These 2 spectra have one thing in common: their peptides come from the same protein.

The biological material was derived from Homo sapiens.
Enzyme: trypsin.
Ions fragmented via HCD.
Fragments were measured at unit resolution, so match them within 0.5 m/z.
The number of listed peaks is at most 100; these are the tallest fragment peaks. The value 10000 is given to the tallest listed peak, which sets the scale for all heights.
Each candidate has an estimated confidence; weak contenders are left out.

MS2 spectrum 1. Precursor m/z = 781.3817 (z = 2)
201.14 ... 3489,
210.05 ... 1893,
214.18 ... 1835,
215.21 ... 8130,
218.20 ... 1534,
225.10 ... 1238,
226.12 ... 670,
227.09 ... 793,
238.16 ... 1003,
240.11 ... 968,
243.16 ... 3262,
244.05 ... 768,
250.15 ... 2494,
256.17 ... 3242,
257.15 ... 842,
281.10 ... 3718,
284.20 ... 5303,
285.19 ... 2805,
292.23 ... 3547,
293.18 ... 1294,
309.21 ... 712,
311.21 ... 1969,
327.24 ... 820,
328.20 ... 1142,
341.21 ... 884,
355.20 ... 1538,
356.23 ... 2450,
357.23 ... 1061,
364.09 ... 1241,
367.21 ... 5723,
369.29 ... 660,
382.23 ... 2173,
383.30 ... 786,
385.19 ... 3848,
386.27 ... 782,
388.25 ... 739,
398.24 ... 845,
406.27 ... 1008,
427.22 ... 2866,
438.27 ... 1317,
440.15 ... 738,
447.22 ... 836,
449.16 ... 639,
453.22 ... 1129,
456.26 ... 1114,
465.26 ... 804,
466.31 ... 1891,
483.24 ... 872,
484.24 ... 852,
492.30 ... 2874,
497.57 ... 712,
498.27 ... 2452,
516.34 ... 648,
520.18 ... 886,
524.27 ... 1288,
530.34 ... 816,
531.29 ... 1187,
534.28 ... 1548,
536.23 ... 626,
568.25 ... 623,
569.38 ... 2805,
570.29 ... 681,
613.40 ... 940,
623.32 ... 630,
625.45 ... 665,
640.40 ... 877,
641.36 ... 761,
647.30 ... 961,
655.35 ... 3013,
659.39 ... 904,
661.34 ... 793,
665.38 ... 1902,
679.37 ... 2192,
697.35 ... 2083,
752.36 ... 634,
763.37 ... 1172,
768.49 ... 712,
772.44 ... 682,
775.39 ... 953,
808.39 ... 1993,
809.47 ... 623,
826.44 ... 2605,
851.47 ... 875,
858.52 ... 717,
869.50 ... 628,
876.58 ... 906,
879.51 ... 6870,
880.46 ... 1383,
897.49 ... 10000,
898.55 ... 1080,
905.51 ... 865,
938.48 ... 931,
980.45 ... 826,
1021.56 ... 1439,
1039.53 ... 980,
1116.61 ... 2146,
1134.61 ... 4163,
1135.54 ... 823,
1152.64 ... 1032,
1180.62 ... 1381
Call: EIYKYEAPWTVY
ID confidence: near certain, 99%
Lower-ranked matches: -
Marked peaks: 215.21 -> a2; 225.10 -> b2-H2O; 243.16 -> b2; 281.10 -> y2; 382.23 -> y3; 383.30 -> y3 isotope; 388.25 -> b3-H2O; 406.27 -> b3; 516.34 -> b4-H2O; 534.28 -> b4; 568.25 -> y4; 647.30 -> y5-H2O; 665.38 -> y5; 679.37 -> b5-H2O; 697.35 -> b5; 772.44 -> precursor-H2O(2+); 808.39 -> b6-H2O; 826.44 -> b6; 869.50 -> a7; 879.51 -> b7-H2O; 897.49 -> b7; 898.55 -> b7 isotope; 1152.64 -> a9; 1180.62 -> b9

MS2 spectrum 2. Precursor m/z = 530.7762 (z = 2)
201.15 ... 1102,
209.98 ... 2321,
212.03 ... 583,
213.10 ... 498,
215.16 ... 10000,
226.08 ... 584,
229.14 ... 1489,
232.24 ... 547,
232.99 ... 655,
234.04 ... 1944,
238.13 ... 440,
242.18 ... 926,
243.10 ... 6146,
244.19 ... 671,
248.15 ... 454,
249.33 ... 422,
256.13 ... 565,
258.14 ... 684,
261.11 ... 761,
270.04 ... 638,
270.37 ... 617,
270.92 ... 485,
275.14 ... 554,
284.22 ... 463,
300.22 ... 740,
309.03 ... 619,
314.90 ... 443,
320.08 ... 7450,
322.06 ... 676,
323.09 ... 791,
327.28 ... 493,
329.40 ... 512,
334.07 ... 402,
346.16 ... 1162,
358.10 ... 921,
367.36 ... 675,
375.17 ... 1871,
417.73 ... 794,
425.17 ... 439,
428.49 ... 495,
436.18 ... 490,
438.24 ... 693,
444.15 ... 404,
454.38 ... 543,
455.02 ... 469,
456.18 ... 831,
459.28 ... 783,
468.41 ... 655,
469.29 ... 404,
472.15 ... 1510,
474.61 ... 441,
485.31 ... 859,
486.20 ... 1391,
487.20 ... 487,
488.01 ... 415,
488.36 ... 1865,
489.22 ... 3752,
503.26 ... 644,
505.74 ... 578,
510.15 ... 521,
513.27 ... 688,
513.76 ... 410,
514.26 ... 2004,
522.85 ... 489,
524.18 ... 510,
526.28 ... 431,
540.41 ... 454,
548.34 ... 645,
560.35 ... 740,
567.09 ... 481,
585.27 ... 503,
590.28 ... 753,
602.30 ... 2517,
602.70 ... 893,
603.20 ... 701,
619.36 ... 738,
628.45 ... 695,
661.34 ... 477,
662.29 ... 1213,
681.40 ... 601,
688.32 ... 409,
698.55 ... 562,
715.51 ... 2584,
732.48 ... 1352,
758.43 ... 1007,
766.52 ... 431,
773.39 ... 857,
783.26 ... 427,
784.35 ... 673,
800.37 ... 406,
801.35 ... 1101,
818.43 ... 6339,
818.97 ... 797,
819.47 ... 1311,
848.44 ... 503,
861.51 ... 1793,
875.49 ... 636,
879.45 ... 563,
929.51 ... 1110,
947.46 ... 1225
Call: LECLLNNNK
ID confidence: near certain, 99%
Lower-ranked matches: -
Marked peaks: 215.16 -> a2; 243.10 -> b2; 261.11 -> y2; 346.16 -> b3; 358.10 -> y3-NH3 or y6(2+); 375.17 -> y3; 459.28 -> b4; 489.22 -> y4; 585.27 -> y5-NH3; 602.30 -> y5; 715.51 -> y6; 801.35 -> y7-NH3; 818.43 -> y7; 929.51 -> y8-H2O; 947.46 -> y8

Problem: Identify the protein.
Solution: DDB1- and CUL4-associated factor 7 (DCAF7, P61962).

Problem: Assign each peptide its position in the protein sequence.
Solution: EIYKYEAPWTVY (9-20), LECLLNNNK (107-115).

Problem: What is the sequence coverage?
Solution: covered=21; length=342 residues; coverage=6%